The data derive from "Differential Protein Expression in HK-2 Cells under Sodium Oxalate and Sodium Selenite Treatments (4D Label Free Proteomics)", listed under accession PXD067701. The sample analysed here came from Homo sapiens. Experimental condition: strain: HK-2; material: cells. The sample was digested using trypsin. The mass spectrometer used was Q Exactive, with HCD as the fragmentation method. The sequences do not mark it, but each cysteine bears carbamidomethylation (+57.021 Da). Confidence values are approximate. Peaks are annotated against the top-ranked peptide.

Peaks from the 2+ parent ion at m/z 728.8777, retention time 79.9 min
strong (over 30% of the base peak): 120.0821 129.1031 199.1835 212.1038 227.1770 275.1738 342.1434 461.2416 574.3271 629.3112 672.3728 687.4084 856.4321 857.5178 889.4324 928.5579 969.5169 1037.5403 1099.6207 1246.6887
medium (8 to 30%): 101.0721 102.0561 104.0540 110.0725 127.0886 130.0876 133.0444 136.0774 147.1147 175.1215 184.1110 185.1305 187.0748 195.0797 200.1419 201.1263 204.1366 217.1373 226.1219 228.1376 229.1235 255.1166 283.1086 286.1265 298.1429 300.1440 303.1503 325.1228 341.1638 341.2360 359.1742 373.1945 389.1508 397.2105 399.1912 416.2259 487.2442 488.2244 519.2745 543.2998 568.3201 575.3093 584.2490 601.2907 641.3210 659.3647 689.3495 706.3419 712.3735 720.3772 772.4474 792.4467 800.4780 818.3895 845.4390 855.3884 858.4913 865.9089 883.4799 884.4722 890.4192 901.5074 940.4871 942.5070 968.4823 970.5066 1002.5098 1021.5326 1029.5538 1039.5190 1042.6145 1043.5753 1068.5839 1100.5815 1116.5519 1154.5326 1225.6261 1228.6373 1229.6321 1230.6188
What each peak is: immonium Q at 101.07 | immonium E at 102.06 | immonium M at 104.05 | immonium C(cam) at 133.04 | y1 at 175.12 | a2 at 201.13 | b3 at 389.15 | b4 at 488.22 | b5 at 601.29 | y5 at 629.31 | y7 at 856.43 | y8 at 969.52 | y9 at 1068.58 | y10 at 1228.64 | y10 isotope at 1229.63
Proposed peptide: DICVIQVPPEMR, probability 90%
Matched intensity: 15% | Order not fixed by the main ion series: D1-I2, Q6-V7, P8-M11
Looks chimeric with: NPFGNAGLLLGEAGK (2+, m/z 729.40): y1 at 147.11 | y2 at 204.14 | b2 at 212.10 | y3 at 275.17 | b3 at 359.17 | y7 at 687.41 | y9 at 857.52 | b9 at 884.47 | y12 at 1099.62 | y13 at 1246.69